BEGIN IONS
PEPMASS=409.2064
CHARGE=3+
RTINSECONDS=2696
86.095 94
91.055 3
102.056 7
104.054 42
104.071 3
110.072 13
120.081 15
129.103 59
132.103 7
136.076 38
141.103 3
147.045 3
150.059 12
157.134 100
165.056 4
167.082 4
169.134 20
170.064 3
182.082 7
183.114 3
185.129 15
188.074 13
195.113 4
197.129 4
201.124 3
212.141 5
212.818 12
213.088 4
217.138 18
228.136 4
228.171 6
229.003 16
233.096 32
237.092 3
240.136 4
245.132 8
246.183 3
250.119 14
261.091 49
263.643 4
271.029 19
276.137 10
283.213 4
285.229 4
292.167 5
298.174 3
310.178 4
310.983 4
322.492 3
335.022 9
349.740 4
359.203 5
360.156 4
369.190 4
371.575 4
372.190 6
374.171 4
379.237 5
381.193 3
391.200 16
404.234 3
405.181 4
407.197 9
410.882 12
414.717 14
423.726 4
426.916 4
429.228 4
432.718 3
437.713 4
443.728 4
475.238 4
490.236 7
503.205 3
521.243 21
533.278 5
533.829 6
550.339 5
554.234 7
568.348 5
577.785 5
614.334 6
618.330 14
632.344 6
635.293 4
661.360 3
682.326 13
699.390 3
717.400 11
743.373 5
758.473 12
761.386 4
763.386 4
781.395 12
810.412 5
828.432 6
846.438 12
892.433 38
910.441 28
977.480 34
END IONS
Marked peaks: 150.059: y1; 407.197: y3; 554.234: y4; 682.326: y5; 781.395: y6; 391.200: y6(2+); 910.441: y7; 521.243: y8(2+); 577.785: y9(2+); 185.129: b2; 261.091: y2-H2O; 490.236: y4-CH4SO; 618.330: y5-CH4SO; 717.400: y6-CH4SO; 763.386: y6-H2O; 359.203: y6-CH4SO(2+); 846.438: y7-CH4SO; 892.433: y7-H2O; 977.480: y8-CH4SO; 157.134: a2; 217.138: internal LM-CO; 228.171: internal VK; 245.132: internal LM; 276.137: internal KM[Oxidation]; 360.156: internal MEV; 404.234: internal KM[Oxidation]K; 405.181: internal M[Oxidation]KE; 533.278: internal KM[Oxidation]KE; 86.095: imm(L/I); 102.056: imm(E); 104.054: imm(M)
Assignment: ALMEVKM[Oxidation]KEM
Estimated probability: 0.99
Modified residues: oxidation on M7 | Monoisotopic mass: 1224.5916 Da | Bonds covered: 8 of 9 | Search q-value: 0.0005 | Protein match: THAP domain-containing protein 11 (THAP11, Q96EK4) | Protein positions: 269-278 | Species: Homo sapiens | Measured neutral mass: 1224.597 Da

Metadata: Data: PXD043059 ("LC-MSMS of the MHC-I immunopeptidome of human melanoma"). Organism of origin: Homo sapiens. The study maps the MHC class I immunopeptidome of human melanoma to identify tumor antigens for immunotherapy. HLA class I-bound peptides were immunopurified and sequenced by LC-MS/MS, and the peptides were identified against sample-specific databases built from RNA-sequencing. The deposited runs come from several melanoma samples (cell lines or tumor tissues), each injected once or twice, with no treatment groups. Sample conditions: extract: MHC class I immunoprecipitated peptides. Protease treatment was omitted before the peptides were measured. Spectra were acquired on orbitrap.